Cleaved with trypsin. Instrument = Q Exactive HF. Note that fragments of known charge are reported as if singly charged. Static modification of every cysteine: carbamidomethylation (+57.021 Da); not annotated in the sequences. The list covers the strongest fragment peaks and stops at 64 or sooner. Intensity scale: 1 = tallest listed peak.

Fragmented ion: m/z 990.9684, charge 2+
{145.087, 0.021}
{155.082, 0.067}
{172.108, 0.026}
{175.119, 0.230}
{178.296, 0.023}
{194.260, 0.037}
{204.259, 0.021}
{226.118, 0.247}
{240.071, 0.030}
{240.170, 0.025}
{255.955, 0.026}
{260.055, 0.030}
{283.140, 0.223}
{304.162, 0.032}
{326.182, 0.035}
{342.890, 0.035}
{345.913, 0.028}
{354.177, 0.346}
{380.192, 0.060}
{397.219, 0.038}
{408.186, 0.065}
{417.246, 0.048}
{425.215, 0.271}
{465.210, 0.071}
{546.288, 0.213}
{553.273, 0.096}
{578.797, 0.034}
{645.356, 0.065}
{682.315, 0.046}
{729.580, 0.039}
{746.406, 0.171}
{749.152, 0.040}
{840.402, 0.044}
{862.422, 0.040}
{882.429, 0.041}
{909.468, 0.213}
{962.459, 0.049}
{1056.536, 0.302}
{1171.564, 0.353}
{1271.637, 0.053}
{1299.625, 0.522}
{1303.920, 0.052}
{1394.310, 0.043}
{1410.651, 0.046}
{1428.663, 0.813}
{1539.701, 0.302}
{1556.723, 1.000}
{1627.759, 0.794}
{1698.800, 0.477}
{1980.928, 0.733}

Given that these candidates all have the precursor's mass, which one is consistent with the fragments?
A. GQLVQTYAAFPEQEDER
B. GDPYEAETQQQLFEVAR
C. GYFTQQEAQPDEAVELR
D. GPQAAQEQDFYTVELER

D
Compare the matched b and y ions: 3 for A, 2 for B, 4 for C and 21 for D.

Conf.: very high
Labelled peaks:
m/z 155.082: b2
m/z 175.119: y1
m/z 226.118: int. PQ
m/z 283.140: b3
m/z 304.162: y2
m/z 326.182: a4
m/z 354.177: b4
m/z 397.219: a5
m/z 408.186: b5-NH3
m/z 417.246: y3
m/z 425.215: b5
m/z 546.288: y4
m/z 553.273: b6
m/z 645.356: y5
m/z 682.315: b7
m/z 746.406: y6
m/z 909.468: y7
m/z 962.459: y16^2
m/z 1056.536: y8
m/z 1171.564: y9
m/z 1299.625: y10
m/z 1410.651: y11-H2O
m/z 1428.663: y11
m/z 1539.701: y12-NH3
m/z 1556.723: y12
m/z 1627.759: y13
m/z 1698.800: y14
m/z 1980.928: p